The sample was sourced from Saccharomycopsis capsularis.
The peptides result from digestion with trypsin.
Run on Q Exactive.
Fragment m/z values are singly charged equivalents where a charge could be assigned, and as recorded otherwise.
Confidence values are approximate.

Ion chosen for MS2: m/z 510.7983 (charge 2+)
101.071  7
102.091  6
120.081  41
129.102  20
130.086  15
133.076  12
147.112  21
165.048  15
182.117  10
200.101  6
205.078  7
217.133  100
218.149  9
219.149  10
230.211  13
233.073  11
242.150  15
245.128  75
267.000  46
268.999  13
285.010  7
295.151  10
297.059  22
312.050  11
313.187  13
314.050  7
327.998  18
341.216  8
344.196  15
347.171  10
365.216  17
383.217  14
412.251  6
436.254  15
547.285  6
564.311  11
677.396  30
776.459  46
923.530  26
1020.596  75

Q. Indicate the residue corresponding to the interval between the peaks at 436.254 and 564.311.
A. Observed difference: 128.057. Matching residue: glutamine (Q). Residue mass: 128.059.

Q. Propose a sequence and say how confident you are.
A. PFVLQAFAK (confidence 0.99)

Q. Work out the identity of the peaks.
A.
m/z 101.071: imm. Q
m/z 120.081: imm. F
m/z 129.102: y1-H2O
m/z 130.086: y1-NH3
m/z 147.112: y1
m/z 200.101: int(QA)
m/z 217.133: a2
m/z 218.149: y2
m/z 242.150: int(LQ)
m/z 245.128: b2
m/z 313.187: int(LQA)
m/z 341.216: int(VLQ)
m/z 344.196: b3
m/z 347.171: int(QAF)
m/z 365.216: y3
m/z 412.251: int(VLQA)
m/z 436.254: y4
m/z 547.285: y5-NH3
m/z 564.311: y5
m/z 677.396: y6
m/z 776.459: y7
m/z 923.530: y8